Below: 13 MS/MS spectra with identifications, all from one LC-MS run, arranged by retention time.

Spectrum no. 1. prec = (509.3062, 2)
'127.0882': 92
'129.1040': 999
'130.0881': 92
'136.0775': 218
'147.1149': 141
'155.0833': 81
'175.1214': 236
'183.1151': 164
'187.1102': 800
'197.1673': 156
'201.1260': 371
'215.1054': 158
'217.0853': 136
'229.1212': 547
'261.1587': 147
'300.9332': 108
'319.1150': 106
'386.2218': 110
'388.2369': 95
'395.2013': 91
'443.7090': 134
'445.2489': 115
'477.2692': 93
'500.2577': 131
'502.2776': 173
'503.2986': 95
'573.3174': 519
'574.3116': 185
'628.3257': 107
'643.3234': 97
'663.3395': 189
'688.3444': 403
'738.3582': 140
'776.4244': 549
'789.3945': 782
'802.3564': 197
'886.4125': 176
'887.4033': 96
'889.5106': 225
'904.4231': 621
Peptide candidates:
#1 KIISDTVNK (confidence 0.90)
What each peak is: 129.1040 y1-H2O, 130.0881 y1-NH3, 147.1149 y1, 261.1587 y2, 663.3395 y6, 776.4244 y7, 889.5106 y8
Probable second peptide in the scan: IDTDANNVR, charge 2, m/z 509.26; its peaks: 175.1214 y1, 229.1212 b2, 388.2369 y3, 502.2776 y4, 573.3174 y5, 688.3444 y6, 789.3945 y7, 904.4231 y8

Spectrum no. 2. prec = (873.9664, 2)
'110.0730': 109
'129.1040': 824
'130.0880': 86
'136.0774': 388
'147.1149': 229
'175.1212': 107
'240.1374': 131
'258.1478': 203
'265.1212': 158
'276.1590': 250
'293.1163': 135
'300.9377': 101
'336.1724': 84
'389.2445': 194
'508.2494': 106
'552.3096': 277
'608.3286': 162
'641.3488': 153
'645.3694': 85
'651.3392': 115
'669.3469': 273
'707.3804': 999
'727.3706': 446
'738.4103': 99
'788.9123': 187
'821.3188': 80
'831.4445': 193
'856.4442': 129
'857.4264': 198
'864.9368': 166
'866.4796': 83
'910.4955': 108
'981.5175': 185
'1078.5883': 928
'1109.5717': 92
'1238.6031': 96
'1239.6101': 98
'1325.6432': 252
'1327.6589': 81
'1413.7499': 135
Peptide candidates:
#1 GLYPTHPAHVQVSGQR (confidence 0.90)
What each peak is: 110.0730 immonium H, 136.0774 immonium Y, 175.1212 y1, 336.1724 int(PTH), 608.3286 y11++, 641.3488 a6, 651.3392 b6-H2O, 669.3469 b6, 707.3804 y13++, 788.9123 y14++, 910.4955 y8, 1078.5883 y10, 1413.7499 y13
Probable second peptide in the scan: YEKSEQDQSVYLEK, charge 2, m/z 873.43; its peaks: 147.1149 y1, 276.1590 y2, 293.1163 b2, 389.2445 y3, 508.2494 b4, 552.3096 y4, 738.4103 y6, 1238.6031 y10, 1325.6432 y11

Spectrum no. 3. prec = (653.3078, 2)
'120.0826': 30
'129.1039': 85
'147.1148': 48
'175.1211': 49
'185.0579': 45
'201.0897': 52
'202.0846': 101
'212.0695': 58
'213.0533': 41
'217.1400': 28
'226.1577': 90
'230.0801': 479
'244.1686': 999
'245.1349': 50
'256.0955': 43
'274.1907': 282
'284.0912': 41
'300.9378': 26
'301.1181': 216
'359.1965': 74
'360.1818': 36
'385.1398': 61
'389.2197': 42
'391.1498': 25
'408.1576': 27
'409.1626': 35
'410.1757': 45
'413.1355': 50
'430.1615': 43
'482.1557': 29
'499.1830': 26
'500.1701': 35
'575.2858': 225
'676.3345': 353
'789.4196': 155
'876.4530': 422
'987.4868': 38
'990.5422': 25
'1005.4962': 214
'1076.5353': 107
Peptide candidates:
#1 DNAESLTGEDVR (confidence 0.99)
What each peak is: 175.1211 y1, 201.0897 int(AE), 202.0846 a2, 212.0695 b2-H2O, 213.0533 b2-NH3, 230.0801 b2, 274.1907 y2, 284.0912 b3-NH3, 301.1181 b3, 359.1965 int(SLTG), 389.2197 y3, 413.1355 b4-NH3, 430.1615 b4, 499.1830 b5-H2O, 500.1701 b5-NH3, 575.2858 y5, 676.3345 y6, 789.4196 y7, 876.4530 y8, 987.4868 y9-H2O, 1005.4962 y9, 1076.5353 y10

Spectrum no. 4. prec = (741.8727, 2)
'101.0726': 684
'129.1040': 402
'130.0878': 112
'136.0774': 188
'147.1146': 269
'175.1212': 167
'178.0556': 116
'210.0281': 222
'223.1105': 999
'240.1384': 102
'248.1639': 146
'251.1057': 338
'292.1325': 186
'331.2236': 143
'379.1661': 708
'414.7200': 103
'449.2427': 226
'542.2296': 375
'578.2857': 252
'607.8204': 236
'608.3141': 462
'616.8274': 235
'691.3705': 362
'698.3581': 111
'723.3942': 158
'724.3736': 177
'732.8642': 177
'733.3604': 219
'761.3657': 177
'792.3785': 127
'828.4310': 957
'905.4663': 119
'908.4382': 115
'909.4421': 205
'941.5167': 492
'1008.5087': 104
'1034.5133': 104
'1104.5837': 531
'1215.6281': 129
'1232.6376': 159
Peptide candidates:
#1 SYQYIHLENSTK (confidence 0.99)
What each peak is: 101.0726 immonium Q, 129.1040 y1-H2O, 130.0878 y1-NH3, 136.0774 immonium Y, 147.1146 y1, 223.1105 a2, 248.1639 y2, 251.1057 b2, 292.1325 int(YQ), 379.1661 b3, 414.7200 y7++, 449.2427 y4, 542.2296 b4, 578.2857 y5, 607.8204 y10-H2O++, 608.3141 y10-NH3++, 616.8274 y10++, 691.3705 y6, 698.3581 y11++, 732.8642 precursor-H2O++, 733.3604 precursor-NH3++, 792.3785 b6, 828.4310 y7, 905.4663 b7, 941.5167 y8, 1034.5133 b8, 1104.5837 y9, 1232.6376 y10

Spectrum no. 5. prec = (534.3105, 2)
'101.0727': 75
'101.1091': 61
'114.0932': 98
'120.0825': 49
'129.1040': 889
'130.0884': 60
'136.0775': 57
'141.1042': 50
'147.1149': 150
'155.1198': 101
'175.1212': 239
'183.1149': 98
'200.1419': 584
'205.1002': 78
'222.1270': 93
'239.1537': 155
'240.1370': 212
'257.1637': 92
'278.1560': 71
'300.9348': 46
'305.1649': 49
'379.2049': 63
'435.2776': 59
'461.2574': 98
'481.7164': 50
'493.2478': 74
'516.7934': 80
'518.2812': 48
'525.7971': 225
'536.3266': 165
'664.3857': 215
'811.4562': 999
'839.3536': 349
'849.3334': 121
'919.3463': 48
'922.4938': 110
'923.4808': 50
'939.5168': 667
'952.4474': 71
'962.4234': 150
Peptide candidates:
#1 KQFQTFLR (confidence 0.99)
What each peak is: 101.0727 immonium Q, 101.1091 a1, 120.0825 immonium F, 175.1212 y1, 239.1537 b2-H2O, 240.1370 b2-NH3, 257.1637 b2, 435.2776 y3, 461.2574 y7-H2O++, 525.7971 precursor-NH3++, 536.3266 y4, 664.3857 y5, 811.4562 y6, 922.4938 y7-NH3, 939.5168 y7

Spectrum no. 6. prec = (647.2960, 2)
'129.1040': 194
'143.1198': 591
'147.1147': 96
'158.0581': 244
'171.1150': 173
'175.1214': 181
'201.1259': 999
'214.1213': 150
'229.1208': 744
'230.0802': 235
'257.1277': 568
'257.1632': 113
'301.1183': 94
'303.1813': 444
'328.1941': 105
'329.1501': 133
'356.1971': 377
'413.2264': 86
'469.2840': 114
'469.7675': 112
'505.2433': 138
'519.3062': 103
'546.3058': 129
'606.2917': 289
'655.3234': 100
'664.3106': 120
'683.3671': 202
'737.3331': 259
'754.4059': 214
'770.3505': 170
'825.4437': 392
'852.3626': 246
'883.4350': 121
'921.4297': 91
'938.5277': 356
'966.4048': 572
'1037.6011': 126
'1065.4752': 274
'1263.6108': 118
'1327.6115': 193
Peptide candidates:
#1 DIVNDMTSDQR (confidence 0.99)
What each peak is: 175.1214 y1, 201.1259 a2, 214.1213 int(VN), 229.1208 b2, 230.0802 int(ND), 303.1813 y2, 328.1941 b3, 329.1501 int(VND), 505.2433 y4, 606.2917 y5, 737.3331 y6, 852.3626 y7, 966.4048 y8, 1065.4752 y9

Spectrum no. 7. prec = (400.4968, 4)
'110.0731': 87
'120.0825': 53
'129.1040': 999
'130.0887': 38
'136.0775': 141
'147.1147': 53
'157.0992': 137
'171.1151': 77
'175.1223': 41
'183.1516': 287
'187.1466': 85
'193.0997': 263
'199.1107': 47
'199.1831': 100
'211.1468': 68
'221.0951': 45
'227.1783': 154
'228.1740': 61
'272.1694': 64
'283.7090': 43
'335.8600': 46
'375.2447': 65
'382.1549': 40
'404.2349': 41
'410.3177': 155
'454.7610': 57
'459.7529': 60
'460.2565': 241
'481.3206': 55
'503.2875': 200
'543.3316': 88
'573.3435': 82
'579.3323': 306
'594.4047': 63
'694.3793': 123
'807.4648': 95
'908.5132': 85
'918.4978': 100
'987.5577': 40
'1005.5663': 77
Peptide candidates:
#1 GVVKPIPTLYRPMK (confidence 0.99)
What each peak is: 129.1040 a2, 130.0887 y1-NH3, 136.0775 immonium Y, 147.1147 y1, 157.0992 b2, 171.1151 int(PT-CO), 183.1516 int(PI-CO), 199.1107 int(PT), 211.1468 int(PI), 228.1740 a3, 335.8600 y8+++, 404.2349 y6++, 454.7610 y7++, 481.3206 b5, 503.2875 y8++, 594.4047 b6, 694.3793 y5, 807.4648 y6, 908.5132 y7, 987.5577 y8-H2O, 1005.5663 y8

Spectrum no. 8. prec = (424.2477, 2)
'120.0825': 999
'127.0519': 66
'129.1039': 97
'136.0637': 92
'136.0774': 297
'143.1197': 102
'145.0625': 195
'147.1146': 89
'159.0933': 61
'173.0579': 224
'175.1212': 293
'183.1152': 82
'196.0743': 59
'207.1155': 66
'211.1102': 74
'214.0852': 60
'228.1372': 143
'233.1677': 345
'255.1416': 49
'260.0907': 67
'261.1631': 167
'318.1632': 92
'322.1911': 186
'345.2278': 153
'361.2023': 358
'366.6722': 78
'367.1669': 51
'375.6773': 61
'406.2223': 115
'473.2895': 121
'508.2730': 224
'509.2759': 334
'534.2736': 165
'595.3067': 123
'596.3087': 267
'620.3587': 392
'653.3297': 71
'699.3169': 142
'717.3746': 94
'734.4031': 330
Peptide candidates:
#1 INFQGIR (confidence 0.99)
What each peak is: 120.0825 immonium F, 175.1212 y1, 211.1102 b2-NH3, 228.1372 b2, 345.2278 y3, 473.2895 y4, 620.3587 y5, 717.3746 y6-NH3, 734.4031 y6

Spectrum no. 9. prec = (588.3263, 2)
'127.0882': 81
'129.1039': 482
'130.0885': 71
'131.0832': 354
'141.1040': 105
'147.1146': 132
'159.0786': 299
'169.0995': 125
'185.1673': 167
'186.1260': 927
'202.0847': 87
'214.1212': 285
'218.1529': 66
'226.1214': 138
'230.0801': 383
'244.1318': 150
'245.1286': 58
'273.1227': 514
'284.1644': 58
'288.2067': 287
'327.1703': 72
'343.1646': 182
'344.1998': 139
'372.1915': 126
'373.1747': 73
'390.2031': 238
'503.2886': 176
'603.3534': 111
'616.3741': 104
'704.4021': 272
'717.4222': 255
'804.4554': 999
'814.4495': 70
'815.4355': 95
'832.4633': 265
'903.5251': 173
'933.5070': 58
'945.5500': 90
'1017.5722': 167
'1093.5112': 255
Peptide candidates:
#1 SANVSTLLNEK (confidence 0.99)
What each peak is: 129.1039 y1-H2O, 130.0885 y1-NH3, 131.0832 a2, 147.1146 y1, 159.0786 b2, 186.1260 int(NV-CO), 214.1212 int(NV), 245.1286 a3, 273.1227 b3, 344.1998 a4, 372.1915 b4, 373.1747 y3-NH3, 390.2031 y3, 503.2886 y4, 616.3741 y5, 717.4222 y6, 804.4554 y7, 903.5251 y8, 1017.5722 y9

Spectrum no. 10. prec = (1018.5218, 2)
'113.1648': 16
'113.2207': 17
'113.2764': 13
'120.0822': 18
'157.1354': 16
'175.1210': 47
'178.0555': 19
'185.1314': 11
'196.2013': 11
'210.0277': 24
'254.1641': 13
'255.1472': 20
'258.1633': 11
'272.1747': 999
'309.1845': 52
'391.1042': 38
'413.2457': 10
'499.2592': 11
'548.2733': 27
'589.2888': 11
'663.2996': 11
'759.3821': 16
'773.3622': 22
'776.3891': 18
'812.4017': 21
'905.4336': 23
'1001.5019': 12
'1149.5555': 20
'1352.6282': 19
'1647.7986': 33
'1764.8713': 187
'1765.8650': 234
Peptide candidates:
#1 LIADIYTSDREPFAGDPR (confidence 0.90)
What each peak is: 120.0822 immonium F, 157.1354 int(IA-CO), 175.1210 y1, 185.1314 int(IA), 254.1641 y2-H2O, 255.1472 y2-NH3, 272.1747 y2, 413.2457 b4, 759.3821 y7, 812.4017 y14++, 905.4336 y16++, 1764.8713 b16, 1765.8650 b16 iso1

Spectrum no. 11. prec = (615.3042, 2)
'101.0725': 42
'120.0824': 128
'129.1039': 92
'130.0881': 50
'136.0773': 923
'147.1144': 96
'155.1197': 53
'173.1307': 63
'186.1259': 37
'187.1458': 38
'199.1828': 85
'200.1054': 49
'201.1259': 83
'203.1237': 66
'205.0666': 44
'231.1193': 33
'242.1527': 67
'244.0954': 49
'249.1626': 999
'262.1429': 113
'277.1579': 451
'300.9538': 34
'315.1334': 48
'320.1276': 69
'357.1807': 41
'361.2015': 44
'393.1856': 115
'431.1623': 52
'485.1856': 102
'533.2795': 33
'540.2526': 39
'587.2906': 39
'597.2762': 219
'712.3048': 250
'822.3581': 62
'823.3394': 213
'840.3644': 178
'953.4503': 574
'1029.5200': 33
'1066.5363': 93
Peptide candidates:
#1 YLLQDGFMDK (confidence 0.99)
What each peak is: 101.0725 immonium Q, 120.0824 immonium F, 129.1039 y1-H2O, 130.0881 y1-NH3, 136.0773 immonium Y, 147.1144 y1, 242.1527 int(LQ), 244.0954 int(QD), 249.1626 a2, 262.1429 y2, 277.1579 b2, 320.1276 int(DGF), 357.1807 int(LQD), 393.1856 y3, 540.2526 y4, 597.2762 y5, 712.3048 y6, 822.3581 y7-H2O, 823.3394 y7-NH3, 840.3644 y7, 953.4503 y8, 1066.5363 y9

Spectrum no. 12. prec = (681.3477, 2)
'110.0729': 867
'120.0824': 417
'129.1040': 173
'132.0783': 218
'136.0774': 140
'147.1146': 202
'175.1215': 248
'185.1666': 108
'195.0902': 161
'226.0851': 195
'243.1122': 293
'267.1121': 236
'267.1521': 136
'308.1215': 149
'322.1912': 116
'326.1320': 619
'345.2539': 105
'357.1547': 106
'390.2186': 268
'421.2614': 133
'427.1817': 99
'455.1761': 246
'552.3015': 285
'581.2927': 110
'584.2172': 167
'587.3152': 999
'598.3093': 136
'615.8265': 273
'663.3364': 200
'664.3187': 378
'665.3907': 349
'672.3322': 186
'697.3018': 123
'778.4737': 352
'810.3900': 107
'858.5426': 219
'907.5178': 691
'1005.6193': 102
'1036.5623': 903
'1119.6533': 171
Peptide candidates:
#1 MGHEELLMVFR (confidence 0.99)
What each peak is: 110.0729 immonium H, 120.0824 immonium F, 175.1215 y1, 195.0902 int(GH), 267.1121 int(HE), 308.1215 b3-H2O, 322.1912 y2, 326.1320 b3, 421.2614 y3, 427.1817 a4, 455.1761 b4, 552.3015 y4, 584.2172 b5, 587.3152 y9++, 615.8265 y10++, 665.3907 y5, 697.3018 b6, 778.4737 y6, 810.3900 b7, 907.5178 y7, 1036.5623 y8
Probable second peptide in the scan: NQNFSVDLVVVK, charge 2, m/z 681.38; its peaks: 147.1146 y1, 243.1122 b2, 345.2539 y3, 357.1547 b3, 858.5426 y8, 1119.6533 y10

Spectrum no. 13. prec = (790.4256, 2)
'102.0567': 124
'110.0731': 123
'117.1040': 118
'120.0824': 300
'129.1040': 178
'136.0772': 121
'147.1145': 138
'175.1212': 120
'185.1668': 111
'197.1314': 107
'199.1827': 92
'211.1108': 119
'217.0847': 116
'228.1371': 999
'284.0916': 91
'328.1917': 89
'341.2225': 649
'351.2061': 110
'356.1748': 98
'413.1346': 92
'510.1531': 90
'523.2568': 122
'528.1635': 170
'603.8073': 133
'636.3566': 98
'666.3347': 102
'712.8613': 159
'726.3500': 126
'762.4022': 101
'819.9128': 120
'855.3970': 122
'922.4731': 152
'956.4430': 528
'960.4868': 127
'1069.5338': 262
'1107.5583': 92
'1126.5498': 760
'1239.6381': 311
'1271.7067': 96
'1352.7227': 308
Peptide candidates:
#1 VQLLGITETSFSER (confidence 0.90)
What each peak is: 102.0567 immonium E, 120.0824 immonium F, 175.1212 y1, 211.1108 b2-NH3, 217.0847 int(SE), 228.1371 b2, 341.2225 b3, 726.3500 y6, 855.3970 y7, 956.4430 y8, 1069.5338 y9, 1126.5498 y10, 1239.6381 y11, 1352.7227 y12

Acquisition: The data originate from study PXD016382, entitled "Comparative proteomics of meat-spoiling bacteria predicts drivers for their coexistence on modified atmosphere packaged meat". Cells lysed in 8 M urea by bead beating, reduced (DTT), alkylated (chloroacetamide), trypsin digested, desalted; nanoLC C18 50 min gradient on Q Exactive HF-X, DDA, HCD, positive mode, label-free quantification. Sample details: material: bacterial cells; medium: meat simulation medium; time: exponential growth phase. Peptides were produced with trypsin as the protease. Fragmentation by HCD; spectra measured on Q Exactive HF-X.